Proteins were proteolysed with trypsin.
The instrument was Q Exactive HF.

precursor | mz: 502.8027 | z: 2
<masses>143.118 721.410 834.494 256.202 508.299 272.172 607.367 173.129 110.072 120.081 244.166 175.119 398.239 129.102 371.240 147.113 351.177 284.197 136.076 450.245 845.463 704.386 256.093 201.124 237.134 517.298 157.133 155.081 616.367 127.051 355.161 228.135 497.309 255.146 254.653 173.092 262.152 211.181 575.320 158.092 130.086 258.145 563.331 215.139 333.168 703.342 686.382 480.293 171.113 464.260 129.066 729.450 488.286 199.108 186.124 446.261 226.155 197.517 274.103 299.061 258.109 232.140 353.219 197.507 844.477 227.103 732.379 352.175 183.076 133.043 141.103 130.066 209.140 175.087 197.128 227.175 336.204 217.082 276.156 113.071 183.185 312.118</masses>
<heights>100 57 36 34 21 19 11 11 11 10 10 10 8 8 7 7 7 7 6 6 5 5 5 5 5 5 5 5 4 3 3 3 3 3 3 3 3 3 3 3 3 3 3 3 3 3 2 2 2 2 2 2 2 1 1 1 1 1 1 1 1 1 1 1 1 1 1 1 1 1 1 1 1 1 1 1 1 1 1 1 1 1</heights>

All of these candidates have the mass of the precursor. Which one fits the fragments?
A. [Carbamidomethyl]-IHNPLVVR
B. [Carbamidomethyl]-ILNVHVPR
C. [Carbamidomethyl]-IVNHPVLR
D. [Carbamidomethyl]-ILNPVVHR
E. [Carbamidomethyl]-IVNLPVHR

[Carbamidomethyl]-ILNVHVPR, labeled B. Matched b and y ions by option: 3 for A, 12 for B, 3 for C, 7 for D and 6 for E.

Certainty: high, 85%
Ion assignments: 110.072 is immonium H, 143.118 is a1, 158.092 is y1-NH3, 171.113 is b1, 175.119 is y1, 197.128 is int VP, 209.140 is int VH-CO, 228.135 is int LN, 237.134 is int VH, 254.653 is y4++, 255.146 is y2-NH3, 256.202 is a2, 272.172 is y2, 284.197 is b2, 336.204 is int VHV, 351.177 is int NVH, 371.240 is y3, 398.239 is b3, 450.245 is int NVHV, 464.260 is int LNVH, 497.309 is b4, 508.299 is y4, 607.367 is y5, 704.386 is y6-NH3, 721.410 is y6, 834.494 is y7